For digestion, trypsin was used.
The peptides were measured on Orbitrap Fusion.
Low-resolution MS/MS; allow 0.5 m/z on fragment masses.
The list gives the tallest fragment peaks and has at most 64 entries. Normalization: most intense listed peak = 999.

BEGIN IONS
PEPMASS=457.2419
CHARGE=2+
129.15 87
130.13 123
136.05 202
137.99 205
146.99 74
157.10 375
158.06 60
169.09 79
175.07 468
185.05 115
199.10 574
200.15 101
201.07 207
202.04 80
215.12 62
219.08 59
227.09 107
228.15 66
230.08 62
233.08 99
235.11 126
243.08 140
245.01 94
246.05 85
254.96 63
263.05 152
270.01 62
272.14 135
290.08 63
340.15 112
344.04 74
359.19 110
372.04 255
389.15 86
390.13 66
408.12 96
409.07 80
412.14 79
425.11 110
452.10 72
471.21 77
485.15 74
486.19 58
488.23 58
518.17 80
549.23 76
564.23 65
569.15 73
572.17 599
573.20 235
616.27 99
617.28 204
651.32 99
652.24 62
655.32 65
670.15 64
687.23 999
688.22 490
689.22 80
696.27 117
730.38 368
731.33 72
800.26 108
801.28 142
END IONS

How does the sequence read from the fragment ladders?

In neutral form, the 2+ precursor at m/z 457.2419 has a mass of 912.469 Da.

Beginning at water plus a proton (19.018), read the y ions from the C-terminus:
y1 175.07: +156.05 = R
y3 425.11: +250.04 = a gap that may be H + L/I, or S + Y (this step gives no order)
y4 572.17: +147.06 = F
y5 687.23: +115.06 = D
y6 800.26: +113.03 = L/I
Interval from the last y ion to the full peptide (MH+): 113.22 = L/I

The b series is read from the N-terminus and starts from a proton (1.007):
b2 227.09: +226.08 = a gap that may be E + P, or L/I + L/I (this step gives no order)
b 652.24: +425.15 = an unread stretch
Last b ion to MH+ minus water: 243.23 = a gap that may be D + K/Q, or E + N, or G + W, or R + S (this step gives no order)

From b 652.24, y 425.11 and the neutral mass: 162.87 = Y
From b 652.24, y 175.07 and the neutral mass: 87.17 = S

Peptide matched to the spectrum: LIDFYSR, computed mass 912.471 Da. The masses do not tell L from I, so that choice is not read from the ladders.

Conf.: 0.99
Peak identities:
y1: 175.07
y3: 425.11
y4: 572.17
y5: 687.23
y5^2: 344.04
y6: 800.26
b2: 227.09
b5: 652.24
y1-H2O: 157.10
y2-NH3: 245.01
y3-NH3: 408.12
y5-NH3: 670.15
b4-H2O: 471.21
a2: 199.10
imm Y: 136.05
y4 13C: 573.20
y5 13C: 688.22